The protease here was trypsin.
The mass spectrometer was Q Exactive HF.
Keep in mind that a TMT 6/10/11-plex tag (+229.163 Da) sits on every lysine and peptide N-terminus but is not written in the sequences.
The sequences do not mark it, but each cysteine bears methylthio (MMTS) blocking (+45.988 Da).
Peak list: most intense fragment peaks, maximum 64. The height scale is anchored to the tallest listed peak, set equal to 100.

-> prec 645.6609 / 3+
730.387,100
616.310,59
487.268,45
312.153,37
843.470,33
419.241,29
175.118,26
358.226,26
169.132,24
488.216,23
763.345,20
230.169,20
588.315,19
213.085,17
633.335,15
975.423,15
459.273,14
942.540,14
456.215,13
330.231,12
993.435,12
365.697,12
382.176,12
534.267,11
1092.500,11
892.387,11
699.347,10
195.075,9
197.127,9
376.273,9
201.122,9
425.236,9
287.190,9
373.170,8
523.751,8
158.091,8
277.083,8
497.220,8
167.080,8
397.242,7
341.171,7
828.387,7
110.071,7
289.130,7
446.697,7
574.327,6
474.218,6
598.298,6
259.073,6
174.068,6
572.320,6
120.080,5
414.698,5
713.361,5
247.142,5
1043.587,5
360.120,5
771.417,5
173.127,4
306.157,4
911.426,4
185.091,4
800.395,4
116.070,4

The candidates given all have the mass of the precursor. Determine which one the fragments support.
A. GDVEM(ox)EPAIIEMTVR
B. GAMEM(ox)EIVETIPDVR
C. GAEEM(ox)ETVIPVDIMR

C; GAEEM(ox)ETVIPVDIMR.

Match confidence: 99%
Annotation: y1 = 175.12; y2 = 306.16; y3 = 419.24; y4 = 534.27; y5 = 633.34; y6 = 730.39; y6 2+ = 365.70; y7 = 843.47; y8 = 942.54; y9 = 1043.59; b1 = 287.19; b2 = 358.23; b3 = 487.27; b4 = 616.31; b5 = 763.35; b6 = 892.39; b7 = 993.44; b8 = 1092.50; y1-NH3 = 158.09; y2-NH3 = 289.13; y6-NH3 = 713.36; b4-H2O = 598.30; b5-CH4SO = 699.35; b6-CH4SO = 828.39; b7-H2O = 975.42; a2 = 330.23; a3 = 459.27; a4 = 588.32; internal PV-CO = 169.13; internal TV-CO = 173.13; internal PV = 197.13; internal TV = 201.12; internal EM(ox)-H2O = 259.07; internal EM(ox) = 277.08; internal PVD = 312.15; internal IPVD = 425.24; tag ion = 230.17